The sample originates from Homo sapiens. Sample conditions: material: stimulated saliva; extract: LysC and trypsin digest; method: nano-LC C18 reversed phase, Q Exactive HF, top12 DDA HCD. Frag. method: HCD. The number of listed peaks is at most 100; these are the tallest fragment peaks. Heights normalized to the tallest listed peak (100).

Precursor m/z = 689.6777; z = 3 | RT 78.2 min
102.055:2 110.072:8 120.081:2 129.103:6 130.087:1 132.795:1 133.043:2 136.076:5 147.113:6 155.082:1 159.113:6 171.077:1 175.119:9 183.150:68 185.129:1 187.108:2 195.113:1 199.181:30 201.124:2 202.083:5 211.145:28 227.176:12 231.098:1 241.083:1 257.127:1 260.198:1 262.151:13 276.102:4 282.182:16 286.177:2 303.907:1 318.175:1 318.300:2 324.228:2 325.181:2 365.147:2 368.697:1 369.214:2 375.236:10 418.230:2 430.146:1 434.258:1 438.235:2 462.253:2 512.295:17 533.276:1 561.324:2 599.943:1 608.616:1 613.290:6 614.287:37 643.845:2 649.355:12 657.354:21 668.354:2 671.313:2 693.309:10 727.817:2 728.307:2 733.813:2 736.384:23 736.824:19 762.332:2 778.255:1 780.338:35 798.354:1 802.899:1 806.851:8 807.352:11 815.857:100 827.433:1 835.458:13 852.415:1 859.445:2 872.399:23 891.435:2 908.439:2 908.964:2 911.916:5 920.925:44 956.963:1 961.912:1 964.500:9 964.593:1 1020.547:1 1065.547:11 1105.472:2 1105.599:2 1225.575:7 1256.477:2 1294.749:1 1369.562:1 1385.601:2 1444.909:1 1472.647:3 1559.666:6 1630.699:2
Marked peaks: y14++ 815.857, internal-LP-CO 183.150, y16++ 920.925, y16+++ 614.287, y13++ 780.338, a2+ 199.181, internal-LP 211.145, y15++ 872.399, y6+ 736.384, y12++ 736.824, y4+ 512.295, internal-PIA 282.182, y7+ 835.458, y2+ 262.151, b2+ 227.176, y5+ 649.355, y9+ 1065.547, y14-NH3++ 807.352, y11++ 693.309, y3+ 375.236, y8+ 964.500, y1+ 175.119, y14-H2O++ 806.851, imm. H 110.072, y10+ 1225.575, y10++ 613.290, internal-VS-CO 159.113, y13+ 1559.666, y16-H2O++ 911.916, y12+ 1472.647, internal-VS 187.108, y5++ 325.181, y14+ 1630.699, b3+ 324.228, y11+ 1385.601, internal-IS 201.124, y12-NH3++ 728.307, y12-H2O++ 727.817, imm. C(cam) 133.043, internal-PIAS 369.214, y7++ 418.230, imm. E 102.055, y9++ 533.276, y6++ 368.697, internal-IA 185.129, internal-TE 231.098
Proposed peptide: ILPIASSC(cam)C(cam)TEVSHHISR
Confidence: 99%
Lower-ranked matches: none close
Mods: carbamidomethylation on C8 and carbamidomethylation on C9 | Molecular formula: C86H143N27O28S2 | Share of listed intensity explained: 84% | Backbone bonds with an ion: 16 of 17 | Protein match: C-C motif chemokine 28 (CCL28, Q9NRJ3) | Protein positions: 23-40 | Residues the ladder does not order: none